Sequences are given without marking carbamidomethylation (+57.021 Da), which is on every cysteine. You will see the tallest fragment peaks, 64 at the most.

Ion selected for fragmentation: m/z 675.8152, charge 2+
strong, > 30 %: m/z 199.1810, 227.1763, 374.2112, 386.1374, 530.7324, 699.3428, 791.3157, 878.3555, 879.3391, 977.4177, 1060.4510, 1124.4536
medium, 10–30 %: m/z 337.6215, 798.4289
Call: LLM(ox)VSDNGEDNK (confidence 90%)
Mods: oxidation on M3; Molecular formula: C54H91N15O23S; Mass error: +1.9 ppm; Intensity explained: 71%; From protein: Lamin-2 (A0A125S9M5); Residues: 503-514
Fragment ions:
* 977.4177 = y(9)
* 199.1810 = a(2)
* 878.3555 = y(8)
* 227.1763 = b(2)
* 374.2112 = b(3)
* 1124.4536 = y(10)
* 791.3157 = y(7)
* 1060.4510 = y(10)-CH4SO

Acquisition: Organisms in this study: Ramazzottius varieornatus and Hypsibius exemplaris. Recorded for this sample: material: storage cells; treatment: starved 48 h. Digestion protease: trypsin. Instrument and fragmentation method: Orbitrap Exploris 480, HCD.